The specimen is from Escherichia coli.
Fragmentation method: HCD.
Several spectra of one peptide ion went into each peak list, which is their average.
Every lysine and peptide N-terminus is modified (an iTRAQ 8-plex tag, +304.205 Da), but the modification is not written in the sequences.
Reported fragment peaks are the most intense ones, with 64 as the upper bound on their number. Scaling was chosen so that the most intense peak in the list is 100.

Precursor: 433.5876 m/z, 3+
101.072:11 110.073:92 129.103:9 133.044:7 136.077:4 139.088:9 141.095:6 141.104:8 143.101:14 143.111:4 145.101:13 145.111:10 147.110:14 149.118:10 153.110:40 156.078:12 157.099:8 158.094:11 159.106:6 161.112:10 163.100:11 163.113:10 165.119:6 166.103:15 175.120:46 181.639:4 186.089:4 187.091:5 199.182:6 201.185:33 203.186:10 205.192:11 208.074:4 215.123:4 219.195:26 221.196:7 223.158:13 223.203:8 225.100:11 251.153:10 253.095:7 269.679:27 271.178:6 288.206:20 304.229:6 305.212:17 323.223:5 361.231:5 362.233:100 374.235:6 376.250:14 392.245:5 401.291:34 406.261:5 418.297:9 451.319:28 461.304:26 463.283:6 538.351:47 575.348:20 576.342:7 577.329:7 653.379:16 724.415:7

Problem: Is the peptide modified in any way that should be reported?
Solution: Yes. The peptide carries the following: deamidation on N5.

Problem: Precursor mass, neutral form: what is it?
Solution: First m/z − 1.00728, then × 3: 1297.741 Da.

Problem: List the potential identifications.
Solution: GVNAN[+0.9840]HIIR
Confidence: almost certain

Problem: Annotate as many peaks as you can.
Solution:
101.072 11 none
110.073 92 imm(H)
129.103 9 none
133.044 7 none
136.077 4 none
139.088 9 none
141.095 6 none
141.104 8 none
143.101 14 none
143.111 4 none
145.101 13 none
145.111 10 none
147.110 14 none
149.118 10 none
153.110 40 none
156.078 12 none
157.099 8 none
158.094 11 y1-NH3
159.106 6 none
161.112 10 none
163.100 11 none
163.113 10 none
165.119 6 none
166.103 15 none
175.120 46 y1
181.639 4 none
186.089 4 internal-NA
187.091 5 none
199.182 6 none
201.185 33 none
203.186 10 none
205.192 11 none
208.074 4 none
215.123 4 none
219.195 26 none
221.196 7 none
223.158 13 internal-HI-CO
223.203 8 none
225.100 11 internal-N[+0.9840]H-CO
251.153 10 internal-HI
253.095 7 internal-N[+0.9840]H
269.679 27 y4(2+)
271.178 6 y2-NH3
288.206 20 y2
304.229 6 none
305.212 17 tag ion
323.223 5 none
361.231 5 none
362.233 100 b1
374.235 6 none
376.250 14 none
392.245 5 none
401.291 34 y3
406.261 5 none
418.297 9 none
451.319 28 none
461.304 26 b2
463.283 6 none
538.351 47 y4
575.348 20 b3
576.342 7 b3 13C
577.329 7 none
653.379 16 y5
724.415 7 y6